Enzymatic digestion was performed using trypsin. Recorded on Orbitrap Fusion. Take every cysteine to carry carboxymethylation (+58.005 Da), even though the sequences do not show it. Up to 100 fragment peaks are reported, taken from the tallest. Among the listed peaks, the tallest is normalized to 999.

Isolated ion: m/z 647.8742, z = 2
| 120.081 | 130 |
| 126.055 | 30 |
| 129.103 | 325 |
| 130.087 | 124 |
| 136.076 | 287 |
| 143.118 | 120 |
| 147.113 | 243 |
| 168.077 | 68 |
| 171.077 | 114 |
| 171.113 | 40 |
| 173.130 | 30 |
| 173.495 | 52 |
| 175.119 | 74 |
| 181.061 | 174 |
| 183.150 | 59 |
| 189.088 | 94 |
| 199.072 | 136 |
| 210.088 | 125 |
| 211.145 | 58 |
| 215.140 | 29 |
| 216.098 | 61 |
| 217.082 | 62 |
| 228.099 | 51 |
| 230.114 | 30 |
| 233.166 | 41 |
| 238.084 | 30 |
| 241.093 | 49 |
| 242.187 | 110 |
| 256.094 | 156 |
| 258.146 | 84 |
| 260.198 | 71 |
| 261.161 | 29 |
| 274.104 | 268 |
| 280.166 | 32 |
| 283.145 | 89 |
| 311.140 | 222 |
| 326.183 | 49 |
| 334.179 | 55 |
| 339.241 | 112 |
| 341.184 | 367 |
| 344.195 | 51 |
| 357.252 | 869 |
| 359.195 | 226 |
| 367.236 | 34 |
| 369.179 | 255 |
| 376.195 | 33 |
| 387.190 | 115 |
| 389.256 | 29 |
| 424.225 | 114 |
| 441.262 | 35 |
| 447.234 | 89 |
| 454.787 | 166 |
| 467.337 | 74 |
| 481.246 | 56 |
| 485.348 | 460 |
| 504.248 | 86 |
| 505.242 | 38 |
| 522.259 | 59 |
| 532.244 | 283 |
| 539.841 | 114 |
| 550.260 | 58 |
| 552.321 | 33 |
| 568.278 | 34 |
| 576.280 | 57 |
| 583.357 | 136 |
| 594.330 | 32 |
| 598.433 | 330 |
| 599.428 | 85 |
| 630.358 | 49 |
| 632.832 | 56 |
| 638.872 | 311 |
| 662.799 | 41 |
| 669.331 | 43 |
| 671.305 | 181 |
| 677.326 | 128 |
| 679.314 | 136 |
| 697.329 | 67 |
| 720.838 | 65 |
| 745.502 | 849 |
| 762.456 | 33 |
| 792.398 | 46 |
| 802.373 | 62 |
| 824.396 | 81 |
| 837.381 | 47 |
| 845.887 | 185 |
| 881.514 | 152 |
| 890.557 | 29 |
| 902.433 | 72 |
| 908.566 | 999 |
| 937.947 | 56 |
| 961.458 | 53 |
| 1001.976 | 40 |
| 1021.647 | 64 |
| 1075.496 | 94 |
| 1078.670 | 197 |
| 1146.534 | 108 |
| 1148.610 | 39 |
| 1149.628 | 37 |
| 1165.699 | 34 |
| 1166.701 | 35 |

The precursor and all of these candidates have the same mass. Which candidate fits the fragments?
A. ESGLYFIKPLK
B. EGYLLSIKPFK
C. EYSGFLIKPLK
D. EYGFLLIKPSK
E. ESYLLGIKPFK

A fits best. Ion matches (b and y): 18 for A, 3 for B, 8 for C, 3 for D and 6 for E.

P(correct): 0.99
Peak identities: 120.081 is imm(F), 129.103 is y1-18, 130.087 is y1-17, 136.076 is imm(Y), 143.118 is int(GL-28), 147.113 is y1, 171.113 is int(GL), 183.150 is int(PL-28), 189.088 is a2, 199.072 is b2-18, 211.145 is int(PL), 217.082 is b2, 233.166 is int(FI-28), 242.187 is y2-18, 256.094 is b3-18, 258.146 is int(SGL), 260.198 is y2, 261.161 is int(FI), 274.104 is b3, 283.145 is int(YF-28), 311.140 is int(YF), 334.179 is int(GLY), 339.241 is y3-18, 357.252 is y3, 359.195 is a4, 369.179 is b4-18, 387.190 is b4, 389.256 is int(FIK), 424.225 is int(LYF), 454.787 is y7^2, 467.337 is y4-18, 481.246 is int(GLYF), 485.348 is y4, 522.259 is a5, 532.244 is b5-18, 539.841 is y9^2, 550.260 is b5, 552.321 is int(YFIK), 583.357 is y10^2, 598.433 is y5, 638.872 is precursor-18^2, 669.331 is a6, 679.314 is b6-18, 697.329 is b6, 745.502 is y6, 792.398 is b7-18, 908.566 is y7, 1021.647 is y8, 1078.670 is y9, 1165.699 is y10, 1166.701 is y10 iso1